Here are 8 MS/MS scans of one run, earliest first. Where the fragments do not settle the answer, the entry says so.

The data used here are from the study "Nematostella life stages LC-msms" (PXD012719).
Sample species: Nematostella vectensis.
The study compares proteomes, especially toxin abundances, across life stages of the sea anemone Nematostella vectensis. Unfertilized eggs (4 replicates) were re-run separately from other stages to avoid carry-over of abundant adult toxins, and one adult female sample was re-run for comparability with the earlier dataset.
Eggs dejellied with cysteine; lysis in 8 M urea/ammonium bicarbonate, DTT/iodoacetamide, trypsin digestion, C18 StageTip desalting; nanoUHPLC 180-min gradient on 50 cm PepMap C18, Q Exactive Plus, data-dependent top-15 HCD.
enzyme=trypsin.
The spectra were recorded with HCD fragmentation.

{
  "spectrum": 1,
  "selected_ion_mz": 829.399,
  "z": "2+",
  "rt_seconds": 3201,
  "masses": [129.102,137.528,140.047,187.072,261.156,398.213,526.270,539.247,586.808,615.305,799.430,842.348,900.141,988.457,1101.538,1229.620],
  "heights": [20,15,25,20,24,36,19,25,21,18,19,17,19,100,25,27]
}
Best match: EGIEGAIGGNAYQHNK, probability 90%
PTMs: none
Matched intensity: 67%
Annotation:
129.102	y1-H2O
187.072	b2
261.156	y2
398.213	y3
526.270	y4
539.247	b6-H2O
615.305	y12^2
988.457	y9
1101.538	y10

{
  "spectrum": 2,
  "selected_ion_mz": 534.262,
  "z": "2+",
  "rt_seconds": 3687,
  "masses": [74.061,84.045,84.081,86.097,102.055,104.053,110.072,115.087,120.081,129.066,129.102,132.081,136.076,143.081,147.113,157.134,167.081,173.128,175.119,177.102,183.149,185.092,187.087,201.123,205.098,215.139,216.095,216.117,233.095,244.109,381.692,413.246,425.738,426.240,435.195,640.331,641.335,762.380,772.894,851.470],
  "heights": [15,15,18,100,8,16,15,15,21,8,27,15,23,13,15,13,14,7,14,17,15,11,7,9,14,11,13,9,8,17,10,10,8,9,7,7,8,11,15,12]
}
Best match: GFTPDQFQK, probability 90%
PTMs: none
Matched intensity: 28%
Annotation:
74.061	imm. T
84.045	imm. Q-NH3
84.081	imm. K-NH3
120.081	imm. F
129.102	y1-H2O
147.113	y1
177.102	a2
187.087	b2-H2O
205.098	b2
381.692	y6^2
762.380	y6

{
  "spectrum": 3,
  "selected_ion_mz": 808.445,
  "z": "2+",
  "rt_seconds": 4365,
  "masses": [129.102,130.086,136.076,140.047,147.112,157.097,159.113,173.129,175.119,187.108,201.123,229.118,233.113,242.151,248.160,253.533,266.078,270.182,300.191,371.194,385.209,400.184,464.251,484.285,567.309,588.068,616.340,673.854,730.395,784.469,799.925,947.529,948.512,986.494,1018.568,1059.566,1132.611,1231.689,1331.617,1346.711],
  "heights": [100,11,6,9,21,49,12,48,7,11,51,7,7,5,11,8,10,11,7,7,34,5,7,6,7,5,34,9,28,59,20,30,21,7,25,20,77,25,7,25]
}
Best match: GVLDVNAYPRPSVTK, probability 99%
PTMs: none
Matched intensity: 84%
Annotation:
129.102	a2
130.086	y1-NH3
136.076	imm. Y
147.112	y1
157.097	b2
159.113	int. SV-CO
173.129	int. VT-CO
187.108	int. SV
201.123	int. VT
229.118	int. LD
248.160	y2
270.182	b3
385.209	b4
400.184	int. DVNA
484.285	b5
616.340	y11^2
673.854	y12^2
730.395	y13^2
784.469	y7
799.925	prec-NH3^2
947.529	y8
1018.568	y9
1132.611	y10
1231.689	y11
1346.711	y12

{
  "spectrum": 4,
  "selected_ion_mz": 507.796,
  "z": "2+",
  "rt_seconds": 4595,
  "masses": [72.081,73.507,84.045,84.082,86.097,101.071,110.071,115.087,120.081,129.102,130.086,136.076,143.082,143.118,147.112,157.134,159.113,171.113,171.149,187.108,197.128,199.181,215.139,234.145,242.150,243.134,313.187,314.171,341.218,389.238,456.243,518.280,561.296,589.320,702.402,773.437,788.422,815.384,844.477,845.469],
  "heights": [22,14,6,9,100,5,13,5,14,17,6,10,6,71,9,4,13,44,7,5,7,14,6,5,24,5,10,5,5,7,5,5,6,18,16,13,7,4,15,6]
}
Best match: GLAAIAEIEK, probability 99%
PTMs: none
Matched intensity: 70%
Annotation:
84.045	imm. E-H2O
84.082	imm. K-NH3
86.097	imm. L/I
115.087	int. AA-CO
129.102	y1-H2O
130.086	y1-NH3
143.082	int. AA
143.118	a2
147.112	y1
171.113	b2
215.139	int. EI-CO
242.150	b3
243.134	int. EI
313.187	b4
314.171	int. IAE
389.238	y3
518.280	y4
589.320	y5
702.402	y6
773.437	y7
844.477	y8

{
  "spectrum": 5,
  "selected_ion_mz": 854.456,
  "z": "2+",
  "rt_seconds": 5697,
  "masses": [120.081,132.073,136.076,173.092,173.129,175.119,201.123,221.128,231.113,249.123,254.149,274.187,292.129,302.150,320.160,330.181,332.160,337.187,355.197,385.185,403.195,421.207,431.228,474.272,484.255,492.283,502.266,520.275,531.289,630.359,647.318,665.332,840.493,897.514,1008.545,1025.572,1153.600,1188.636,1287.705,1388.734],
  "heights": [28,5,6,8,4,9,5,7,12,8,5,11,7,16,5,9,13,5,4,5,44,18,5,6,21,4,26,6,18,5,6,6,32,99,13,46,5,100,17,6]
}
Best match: ATFTVYQGPLVQEVR, probability 99%
PTMs: none
Matched intensity: 85%
Annotation:
120.081	imm. F
136.076	imm. Y
173.092	b2
173.129	int. TV-CO
175.119	y1
201.123	int. TV
221.128	int. TF-CO
231.113	int. TF-H2O
249.123	int. TF
274.187	y2
292.129	int. YQ
302.150	b3-H2O
320.160	b3
403.195	b4-H2O
421.207	b4
492.283	a5
502.266	b5-H2O
520.275	b5
531.289	y4
630.359	y5
665.332	b6-H2O
840.493	y7
897.514	y8
1008.545	y9-NH3
1025.572	y9
1188.636	y10
1287.705	y11

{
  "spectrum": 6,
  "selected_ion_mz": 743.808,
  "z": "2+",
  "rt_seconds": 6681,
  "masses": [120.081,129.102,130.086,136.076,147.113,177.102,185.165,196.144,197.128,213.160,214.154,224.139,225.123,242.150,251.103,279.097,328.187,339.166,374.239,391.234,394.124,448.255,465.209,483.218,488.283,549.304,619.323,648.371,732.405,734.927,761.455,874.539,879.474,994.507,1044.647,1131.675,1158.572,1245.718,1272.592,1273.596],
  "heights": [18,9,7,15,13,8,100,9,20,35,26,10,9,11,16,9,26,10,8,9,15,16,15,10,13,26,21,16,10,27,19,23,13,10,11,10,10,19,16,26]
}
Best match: GFDSYFGYWC[+57.0215]GK, probability 60%
Annotation:
120.081	imm. F
129.102	y1-H2O
130.086	y1-NH3
136.076	imm. Y
147.113	y1
177.102	a2

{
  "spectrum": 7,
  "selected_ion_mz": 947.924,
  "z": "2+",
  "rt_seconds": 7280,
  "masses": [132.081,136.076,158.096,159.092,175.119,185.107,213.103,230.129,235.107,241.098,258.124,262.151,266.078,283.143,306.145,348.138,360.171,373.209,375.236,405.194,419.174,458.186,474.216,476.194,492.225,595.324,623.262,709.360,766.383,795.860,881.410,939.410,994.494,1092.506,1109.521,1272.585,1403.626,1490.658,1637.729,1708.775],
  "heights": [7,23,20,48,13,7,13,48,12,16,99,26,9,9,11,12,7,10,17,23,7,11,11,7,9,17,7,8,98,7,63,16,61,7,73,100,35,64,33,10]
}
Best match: WAFSMYDLDGNGYISR, probability 99%
PTMs: none
Matched intensity: 86%
Annotation:
136.076	imm. Y
159.092	imm. W
175.119	y1
230.129	a2
235.107	int. FS
258.124	b2
262.151	y2
306.145	int. AFS
375.236	y3
405.194	b3
474.216	b4-H2O
492.225	b4
595.324	y5
623.262	b5
709.360	y6
766.383	y7
881.410	y8
939.410	prec-NH3^2
994.494	y9
1109.521	y10
1272.585	y11
1403.626	y12
1490.658	y13
1637.729	y14
1708.775	y15

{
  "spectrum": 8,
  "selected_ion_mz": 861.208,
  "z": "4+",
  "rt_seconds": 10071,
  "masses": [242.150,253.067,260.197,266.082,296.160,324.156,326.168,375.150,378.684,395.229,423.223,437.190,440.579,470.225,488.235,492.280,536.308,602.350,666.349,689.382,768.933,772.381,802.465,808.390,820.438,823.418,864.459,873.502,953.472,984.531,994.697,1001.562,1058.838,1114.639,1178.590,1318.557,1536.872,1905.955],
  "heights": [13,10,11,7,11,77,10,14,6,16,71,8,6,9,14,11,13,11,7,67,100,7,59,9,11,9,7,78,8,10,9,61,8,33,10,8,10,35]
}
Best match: TASDIIQYALDKAADSIEPPEVIQAISNEVLK, probability 90%
PTMs: none
Matched intensity: 83%
Annotation:
242.150	int. IQ
260.197	y2
324.156	int. EPP
326.168	int. PEV
375.150	b4
423.223	int. PPEV
470.225	b5-H2O
488.235	b5
492.280	y9-H2O^2
536.308	int. PPEVI
602.350	y5
689.382	y6
768.933	y14^2
802.465	y7
873.502	y8
953.472	b18^2
984.531	y9-NH3
1001.562	y9
1114.639	y10
1536.872	y14
1905.955	b18